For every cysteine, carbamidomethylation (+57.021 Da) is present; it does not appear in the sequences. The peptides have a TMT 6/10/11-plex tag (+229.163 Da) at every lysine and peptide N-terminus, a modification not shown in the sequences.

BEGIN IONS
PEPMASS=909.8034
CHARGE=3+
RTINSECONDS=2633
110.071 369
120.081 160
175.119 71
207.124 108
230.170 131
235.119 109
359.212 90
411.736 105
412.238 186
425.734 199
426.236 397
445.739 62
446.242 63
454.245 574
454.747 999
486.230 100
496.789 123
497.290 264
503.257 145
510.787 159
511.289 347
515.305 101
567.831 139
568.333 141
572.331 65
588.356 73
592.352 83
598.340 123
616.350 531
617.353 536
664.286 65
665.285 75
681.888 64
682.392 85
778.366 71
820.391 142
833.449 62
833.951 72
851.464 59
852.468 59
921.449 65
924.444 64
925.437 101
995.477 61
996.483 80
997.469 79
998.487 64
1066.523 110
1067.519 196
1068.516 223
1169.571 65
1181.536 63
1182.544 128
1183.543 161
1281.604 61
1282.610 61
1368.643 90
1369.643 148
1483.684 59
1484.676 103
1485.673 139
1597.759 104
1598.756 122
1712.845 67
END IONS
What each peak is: {"y1 +R": 175.119, "y5": 503.257, "b1 +E": 359.212, "b3 +VG": 515.305, "b4 +T": 616.350, "b6^2 +PH": 425.734, "b7^2 +G": 454.245, "b8^2 +I": 510.787, "y5-17": 486.230, "b3-18": 497.290, "b4-18": 598.340, "a4": 588.356, "H immonium": 110.071, "F immonium": 120.081, "tag ion": 230.170}
Shortlist:
#1 EVGTPHGIILDSVDAAFICPGSSR | fairly confident
Formula: C116[13C]4H192N31[15N]O38S | Monoisotopic mass: 2726.3901 Da | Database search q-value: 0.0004 | Protein: Hemopexin (HPX, P02790) | Location: 348-371 | Organism: Homo sapiens | Residues whose order the peaks leave open: V2-G3, P5-H6, I9-C19, P20-S23

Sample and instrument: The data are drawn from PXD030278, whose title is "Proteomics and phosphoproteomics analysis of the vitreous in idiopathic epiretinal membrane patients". The sample was taken from Homo sapiens. Sample conditions: material: vitreous humor. The proteins had been digested by trypsin. Instrument = Orbitrap Exploris 480; fragmentation = HCD.